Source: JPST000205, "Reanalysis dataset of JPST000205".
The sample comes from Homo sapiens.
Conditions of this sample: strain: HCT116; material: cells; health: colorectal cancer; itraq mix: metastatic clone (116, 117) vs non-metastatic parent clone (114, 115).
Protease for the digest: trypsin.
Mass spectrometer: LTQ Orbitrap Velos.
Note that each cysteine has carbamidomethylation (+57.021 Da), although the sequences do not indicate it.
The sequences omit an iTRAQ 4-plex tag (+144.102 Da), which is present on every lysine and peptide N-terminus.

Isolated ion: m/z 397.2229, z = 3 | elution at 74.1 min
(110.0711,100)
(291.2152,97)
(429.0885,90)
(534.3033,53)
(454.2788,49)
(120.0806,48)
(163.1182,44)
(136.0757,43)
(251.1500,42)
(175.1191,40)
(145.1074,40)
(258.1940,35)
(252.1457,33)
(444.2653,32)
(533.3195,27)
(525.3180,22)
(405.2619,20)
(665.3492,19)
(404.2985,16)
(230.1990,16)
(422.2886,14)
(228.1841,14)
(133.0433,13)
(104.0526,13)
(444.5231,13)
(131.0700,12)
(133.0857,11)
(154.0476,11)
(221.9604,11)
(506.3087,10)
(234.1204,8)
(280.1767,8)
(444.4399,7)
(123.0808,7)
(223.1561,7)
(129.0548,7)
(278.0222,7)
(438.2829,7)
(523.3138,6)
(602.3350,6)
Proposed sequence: LFEMAYK
Reliability: 99%
Competing matches: -
Elemental formula: C51[13C]6H88N10[15N]2O13S | Error: +1.0 ppm | Explained intensity: 40% | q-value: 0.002 | From protein: Stress-70 protein, mitochondrial (HSPA9, P38646) | Residues: 647-653
Identified fragments:
291.2152	y1
454.2788	y2
525.3180	y3
258.1940	b1
405.2619	b2
534.3033	b3
665.3492	b4
230.1990	a1
506.3087	a3
104.0526	imm M
120.0806	imm F
136.0757	imm Y